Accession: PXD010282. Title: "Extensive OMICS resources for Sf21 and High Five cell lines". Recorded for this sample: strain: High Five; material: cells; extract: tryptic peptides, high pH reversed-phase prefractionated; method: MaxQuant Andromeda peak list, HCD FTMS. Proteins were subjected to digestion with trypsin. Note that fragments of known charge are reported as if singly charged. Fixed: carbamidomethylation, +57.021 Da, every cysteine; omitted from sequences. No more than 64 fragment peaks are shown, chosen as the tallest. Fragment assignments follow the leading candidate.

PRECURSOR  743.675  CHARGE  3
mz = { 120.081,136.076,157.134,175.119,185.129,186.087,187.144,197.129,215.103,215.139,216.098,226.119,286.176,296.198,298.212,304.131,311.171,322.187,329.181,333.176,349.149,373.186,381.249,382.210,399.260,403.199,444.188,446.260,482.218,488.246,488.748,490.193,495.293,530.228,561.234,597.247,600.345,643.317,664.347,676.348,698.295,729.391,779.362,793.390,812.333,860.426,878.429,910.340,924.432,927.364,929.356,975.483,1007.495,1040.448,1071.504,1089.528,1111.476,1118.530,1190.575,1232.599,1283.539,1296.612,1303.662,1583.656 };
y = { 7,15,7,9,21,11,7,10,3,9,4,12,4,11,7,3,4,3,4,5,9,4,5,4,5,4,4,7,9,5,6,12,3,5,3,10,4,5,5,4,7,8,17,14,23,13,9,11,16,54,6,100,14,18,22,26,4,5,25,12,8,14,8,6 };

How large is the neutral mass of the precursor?
2228.003 Da, where the mass equals 3 times (m/z − 1.00728).

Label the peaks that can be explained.
* 175.119 = y1 +R
* 322.187 = y2 +F
* 482.218 = y3 +C
* 597.247 = y4 +D
* 698.295 = y5 +T
* 812.333 = y6 +N
* 927.364 = y7 +D
* 1040.448 = y8 +I
* 1111.476 = y9 +A
* 1283.539 = y11 +GD
* 215.139 = b2 +LT
* 1118.530 = b11
* 910.340 = y7-NH3
* 1583.656 = y14-NH3
* 197.129 = b2-H2O
* 296.198 = b3-H2O
* 187.144 = a2
* 490.193 = internal-PGYGD
* 561.234 = internal-PGYGDA
* 120.081 = immonium F
* 136.076 = immonium Y

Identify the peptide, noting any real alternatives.
LTVVDTPGYGDAIDNTDCFR
Conf.: near certain, 99%